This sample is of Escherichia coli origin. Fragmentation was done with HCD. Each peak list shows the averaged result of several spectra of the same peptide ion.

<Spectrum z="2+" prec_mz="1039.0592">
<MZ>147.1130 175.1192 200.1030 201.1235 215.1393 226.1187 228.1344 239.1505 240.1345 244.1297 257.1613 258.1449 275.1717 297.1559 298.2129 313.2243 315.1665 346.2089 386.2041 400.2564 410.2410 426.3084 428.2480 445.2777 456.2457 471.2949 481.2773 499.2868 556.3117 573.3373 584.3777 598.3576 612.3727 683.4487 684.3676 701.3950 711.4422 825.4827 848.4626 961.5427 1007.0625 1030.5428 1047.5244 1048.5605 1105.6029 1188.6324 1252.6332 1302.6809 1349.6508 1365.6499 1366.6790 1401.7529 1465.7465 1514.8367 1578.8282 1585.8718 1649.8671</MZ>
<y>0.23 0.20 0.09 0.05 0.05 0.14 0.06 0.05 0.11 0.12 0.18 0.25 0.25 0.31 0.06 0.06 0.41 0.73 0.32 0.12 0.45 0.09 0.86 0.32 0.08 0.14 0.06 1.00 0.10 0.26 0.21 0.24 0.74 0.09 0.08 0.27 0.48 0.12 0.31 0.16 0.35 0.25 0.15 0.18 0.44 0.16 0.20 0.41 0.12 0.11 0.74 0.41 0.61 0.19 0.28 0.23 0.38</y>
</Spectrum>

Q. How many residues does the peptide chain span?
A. Its length is 19 residues.

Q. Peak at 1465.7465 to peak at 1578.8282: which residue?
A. The gap comes to 113.0817. The residue that fits is leucine or isoleucine (L/I), residue mass 113.0841.

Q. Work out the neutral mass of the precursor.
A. The calculation (m/z − 1.00728) × 2 returns 2076.104 Da.

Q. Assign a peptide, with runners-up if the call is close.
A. ADKIAIVNM[Oxidation]GSLFQQVAQK (99%)

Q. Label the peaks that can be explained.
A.
  147.1130 y1+
  200.1030 internal AQ
  201.1235 internal SL
  228.1344 internal QV
  244.1297 internal DK
  257.1613 y2-H2O+
  258.1449 y2-NH3+
  275.1717 y2+
  297.1559 b3-H2O+
  298.2129 internal IAI
  313.2243 internal KIA
  315.1665 b3+
  346.2089 y3+
  400.2564 a4+
  410.2410 b4-H2O+
  426.3084 internal KIAI
  428.2480 b4+
  445.2777 y4+
  471.2949 a5+
  481.2773 b5-H2O+
  499.2868 b5+
  556.3117 y5-NH3+
  573.3373 y5+
  584.3777 a6+
  612.3727 b6+
  683.4487 a7+
  684.3676 y6-NH3+
  701.3950 y6+
  711.4422 b7+
  825.4827 b8+
  848.4626 y7+
  961.5427 y8+
  1007.0625 precursor-CH4SO++
  1030.5428 precursor-NH3++
  1105.6029 y10+
  1188.6324 y11-CH4SO+
  1252.6332 y11+
  1302.6809 y12-CH4SO+
  1349.6508 y12-NH3+
  1366.6790 y12+
  1401.7529 y13-CH4SO+
  1465.7465 y13+
  1514.8367 y14-CH4SO+
  1578.8282 y14+
  1585.8718 y15-CH4SO+
  1649.8671 y15+

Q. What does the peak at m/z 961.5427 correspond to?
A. The m/z 961.5427 peak is y8+, meaning the last 8 residues (LFQQVAQK), charge 1+.

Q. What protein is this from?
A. Chaperone protein Skp (skp, P0AEU7), residues 21 to 39.

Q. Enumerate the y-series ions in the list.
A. y1, y2, y3, y4, y5, y6, y7, y8, y10, y11, y12, y13, y14 and y15.